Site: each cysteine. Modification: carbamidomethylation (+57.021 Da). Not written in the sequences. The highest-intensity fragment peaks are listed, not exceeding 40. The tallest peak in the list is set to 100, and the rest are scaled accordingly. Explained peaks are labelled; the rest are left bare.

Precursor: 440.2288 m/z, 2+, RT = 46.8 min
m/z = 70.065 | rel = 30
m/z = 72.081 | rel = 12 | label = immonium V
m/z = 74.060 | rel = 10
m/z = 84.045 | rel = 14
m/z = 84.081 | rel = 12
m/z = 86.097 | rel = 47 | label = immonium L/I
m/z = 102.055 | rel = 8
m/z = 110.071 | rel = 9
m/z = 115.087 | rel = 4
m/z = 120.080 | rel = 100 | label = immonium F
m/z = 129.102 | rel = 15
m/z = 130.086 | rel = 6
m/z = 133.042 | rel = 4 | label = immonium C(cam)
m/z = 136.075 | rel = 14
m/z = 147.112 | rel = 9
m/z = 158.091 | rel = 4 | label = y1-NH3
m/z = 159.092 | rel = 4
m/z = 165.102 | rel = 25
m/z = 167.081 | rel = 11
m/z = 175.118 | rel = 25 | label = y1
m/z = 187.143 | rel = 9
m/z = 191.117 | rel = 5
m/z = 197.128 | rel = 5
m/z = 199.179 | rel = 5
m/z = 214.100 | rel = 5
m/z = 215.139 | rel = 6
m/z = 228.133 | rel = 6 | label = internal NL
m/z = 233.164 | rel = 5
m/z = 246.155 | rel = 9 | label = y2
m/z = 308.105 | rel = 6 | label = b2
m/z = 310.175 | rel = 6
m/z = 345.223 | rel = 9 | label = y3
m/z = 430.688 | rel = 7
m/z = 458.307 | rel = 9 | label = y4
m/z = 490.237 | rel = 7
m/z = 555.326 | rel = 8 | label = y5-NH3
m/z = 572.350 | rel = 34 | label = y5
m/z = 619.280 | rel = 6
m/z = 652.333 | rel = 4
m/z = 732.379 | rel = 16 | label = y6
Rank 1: FCNLVAR (99%)
Modifications: only the fixed ones
Monoisotopic mass: 878.4433 Da
Share of listed intensity explained: 55%
Backbone bonds with an ion: 6 of 6
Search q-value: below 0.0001
Organism: Mytilus edulis
Measured neutral mass: 878.443 Da
Order not shown by the fragments: none

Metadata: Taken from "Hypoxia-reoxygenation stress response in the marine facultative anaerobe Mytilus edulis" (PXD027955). Taxon: Mytilus edulis. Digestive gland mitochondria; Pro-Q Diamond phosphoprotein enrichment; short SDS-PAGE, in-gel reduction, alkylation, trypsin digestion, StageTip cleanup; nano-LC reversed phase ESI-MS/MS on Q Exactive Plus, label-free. Recorded for this sample: material: digestive gland mitochondria; extract: phosphoprotein enrichment; treatment: normoxic control. Proteins were subjected to digestion with trypsin.